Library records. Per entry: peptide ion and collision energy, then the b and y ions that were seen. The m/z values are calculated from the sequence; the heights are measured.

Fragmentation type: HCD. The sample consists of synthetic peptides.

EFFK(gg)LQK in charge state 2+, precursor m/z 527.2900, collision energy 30
147.113=69 "y1"
275.171=36 "y2"
277.118=24 "b2"
388.255=68 "y3"
389.235=25 "y5^2"
390.208=11 "b5^2"
462.769=13 "y6^2"
630.393=66 "y4"
666.325=3 "b4"
777.462=100 "y5"
779.409=5 "b5"
907.467=4 "b6"
924.530=5 "y6"

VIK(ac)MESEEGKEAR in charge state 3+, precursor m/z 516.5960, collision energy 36
175.119=27 "y1"
213.160=20 "b2"
246.156=27 "y2"
280.661=6 "y5^2"
375.199=23 "y3"
383.265=10 "b3"
453.220=42 "y8^2"
503.294=6 "y4"
517.741=34 "y9^2"
560.315=62 "y5"
583.261=59 "y10^2"
668.314=78 "y11^2"
689.358=52 "y6"
724.856=9 "y12^2"
818.400=31 "y7"
905.432=95 "y8"
1034.475=100 "y9"
1165.515=58 "y10"

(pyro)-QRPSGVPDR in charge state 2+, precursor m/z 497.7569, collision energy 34
175.119=100 "y1"
268.140=93 "b2"
290.146=2 "y2"
364.190=31 "y7^2"
387.199=40 "y3"
452.225=2 "b4"
486.267=4 "y4"
509.247=6 "b5"
543.289=12 "y5"
608.315=32 "b6"
630.321=13 "y6"
727.373=82 "y7"
820.395=50 "b8"

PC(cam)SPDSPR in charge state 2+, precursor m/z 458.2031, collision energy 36
175.119=17 "y1"
258.091=45 "b2"
272.172=16 "y2"
286.145=10 "y5^2"
345.123=9 "b3"
359.204=88 "y3"
474.231=12 "y4"
571.283=61 "y5"
658.315=92 "y6"
818.346=100 "y7"

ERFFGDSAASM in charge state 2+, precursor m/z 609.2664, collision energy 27
150.058=44 "y1"
237.090=81 "y2"
286.151=2 "b2"
308.127=6 "y3"
420.188=6 "b7^2"
455.706=13 "b8^2"
491.225=8 "b9^2"
534.741=9 "b10^2"
580.288=5 "b4"
637.309=2 "b5"
752.336=18 "b6"
839.368=18 "b7"
910.405=58 "b8"
981.442=100 "b9"
1068.474=28 "b10"

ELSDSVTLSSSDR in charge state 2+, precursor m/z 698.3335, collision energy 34
175.119=31 "y1"
243.134=13 "b2"
290.146=2 "y2"
330.166=2 "b3"
377.178=6 "y3"
445.193=2 "b4"
464.210=15 "y4"
532.225=2 "b5"
551.242=48 "y5"
664.326=34 "y6"
765.374=100 "y7"
864.442=25 "y8"
951.474=33 "y9"
1066.501=17 "y10"
1153.533=52 "y11"

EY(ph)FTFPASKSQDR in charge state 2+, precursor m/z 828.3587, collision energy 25
175.119=8 "y1"
290.146=1 "y2"
373.080=6 "b2"
444.730=5 "y8^2"
505.237=6 "y4"
518.265=3 "y9^2"
520.148=9 "b3"
568.788=4 "y10^2"
621.196=12 "b4"
633.331=5 "y5"
642.323=14 "y11^2"
720.363=8 "y6"
763.837=5 "y12^2"
768.264=8 "b5"
791.401=5 "y7"
888.453=100 "y8"
1035.522=16 "y9"
1136.569=8 "y10"
1283.638=3 "y11"
1481.599=3 "b12"

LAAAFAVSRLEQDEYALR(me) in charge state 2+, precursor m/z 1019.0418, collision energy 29
189.135=71 "y1"
256.166=11 "b3"
327.203=9 "b4"
373.256=7 "y3"
474.271=8 "b5"
536.319=42 "y4"
545.308=11 "b6"
665.362=100 "y5"
780.389=8 "y6"
887.510=7 "b9"
908.447=23 "y7"
1037.490=8 "y8"
1129.636=35 "b11"
1150.574=11 "y9"
1372.722=81 "b13"
1501.765=23 "b14"
1735.865=9 "b16"
1848.949=19 "b17"

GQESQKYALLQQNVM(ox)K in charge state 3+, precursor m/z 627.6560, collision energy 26
147.113=12 "y1"
186.087=50 "b2"
294.148=18 "y2"
315.130=13 "b3"
318.163=3 "y5^2"
382.192=16 "y6^2"
393.217=9 "y3"
402.162=4 "b4"
411.193=2 "b7^2"
438.734=25 "y7^2"
446.712=14 "b8^2"
495.276=6 "y8^2"
503.254=19 "b9^2"
507.260=29 "y4"
530.221=6 "b5"
559.796=9 "b10^2"
623.825=4 "b11^2"
635.318=58 "y5"
658.315=5 "b6"
676.374=8 "y11^2"
687.854=5 "b12^2"
740.403=5 "y12^2"
744.876=2 "b13^2"
763.377=100 "y6"
783.919=42 "y13^2"
794.410=7 "b14^2"
821.379=8 "b7"
848.440=83 "y14^2"
876.461=55 "y7"
892.416=49 "b8"
989.545=18 "y8"
1005.500=77 "b9"
1060.582=8 "y9"
1118.584=17 "b10"
1223.645=4 "y10"
1246.643=3 "b11"

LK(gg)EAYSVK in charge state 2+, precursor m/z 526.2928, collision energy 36
147.113=51 "y1"
246.181=18 "y2"
333.213=34 "y3"
356.229=7 "b2"
469.751=12 "y7^2"
485.272=8 "b3"
496.277=22 "y4"
556.309=6 "b4"
567.314=34 "y5"
696.356=100 "y6"
719.372=6 "b5"
806.404=8 "b6"
938.494=36 "y7"

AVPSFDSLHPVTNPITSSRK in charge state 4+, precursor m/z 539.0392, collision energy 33
147.113=4 "y1"
171.113=13 "b2"
289.666=4 "y5^2"
390.246=4 "y3"
394.735=11 "y7^2"
400.563=2 "y11^3"
477.278=17 "y4"
502.280=3 "y9^2"
578.326=100 "y5"
600.341=13 "y11^2"
661.681=6 "y18^3"
668.870=3 "y12^2"
691.410=6 "y6"
768.928=2 "y14^2"
788.462=15 "y7"
826.442=4 "y15^2"
899.976=6 "y16^2"
902.505=4 "y8"
943.492=8 "y17^2"
1003.553=8 "y9"
1102.621=1 "y10"
1199.674=11 "y11"

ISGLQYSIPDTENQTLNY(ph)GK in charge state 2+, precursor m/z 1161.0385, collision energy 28
204.134=2 "y2"
258.145=3 "b3"
371.229=3 "b4"
499.287=8 "b5"
561.207=10 "y4"
662.351=7 "b6"
674.291=4 "y5"
749.383=6 "b7"
775.339=9 "y6"
862.467=7 "b8"
1017.440=3 "y8"
1146.483=3 "y9"
1247.530=4 "y10"
1362.557=4 "y11"
1459.610=100 "y12"
1659.726=10 "y14"

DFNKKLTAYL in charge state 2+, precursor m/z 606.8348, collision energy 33
132.102=37 "y1"
263.103=37 "b2"
295.165=100 "y2"
377.146=9 "b3"
424.237=3 "b7^2"
459.756=7 "b8^2"
467.250=1 "y4"
475.787=13 "y8^2"
505.241=5 "b4"
541.287=13 "b9^2"
549.321=17 "y9^2"
580.334=1 "y5"
633.336=11 "b5"
708.429=13 "y6"
746.420=16 "b6"
836.524=9 "y7"
847.467=10 "b7"
918.504=20 "b8"
950.567=8 "y8"
1081.568=5 "b9"